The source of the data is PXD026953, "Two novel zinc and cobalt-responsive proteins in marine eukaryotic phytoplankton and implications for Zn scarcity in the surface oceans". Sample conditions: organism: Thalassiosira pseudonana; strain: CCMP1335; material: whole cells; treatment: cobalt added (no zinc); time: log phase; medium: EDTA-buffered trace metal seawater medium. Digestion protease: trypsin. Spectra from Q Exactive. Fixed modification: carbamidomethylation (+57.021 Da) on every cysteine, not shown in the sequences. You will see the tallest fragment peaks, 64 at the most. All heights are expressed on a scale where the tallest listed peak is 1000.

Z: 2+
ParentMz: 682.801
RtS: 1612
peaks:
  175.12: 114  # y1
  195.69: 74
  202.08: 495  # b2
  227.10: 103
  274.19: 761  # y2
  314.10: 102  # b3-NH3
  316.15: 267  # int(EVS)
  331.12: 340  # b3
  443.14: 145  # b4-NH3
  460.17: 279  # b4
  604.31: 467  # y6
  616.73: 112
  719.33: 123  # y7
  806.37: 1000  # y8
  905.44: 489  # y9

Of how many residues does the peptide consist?
13 residues in total.

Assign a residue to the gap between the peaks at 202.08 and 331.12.
Delta = 129.04; match: glutamate (E) (residue mass 129.04).

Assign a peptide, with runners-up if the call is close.
SNEEVSDGSADVR
P(correct): 99%

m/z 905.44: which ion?
m/z 905.44 is y9: the last 9 residues (VSDGSADVR), charge 1+.

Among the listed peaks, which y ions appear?
y1, y2, y6, y7, y8 and y9.

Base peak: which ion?
Ion: y8. m/z: 806.37. Corresponds to the last 8 residues (SDGSADVR), charge 1+.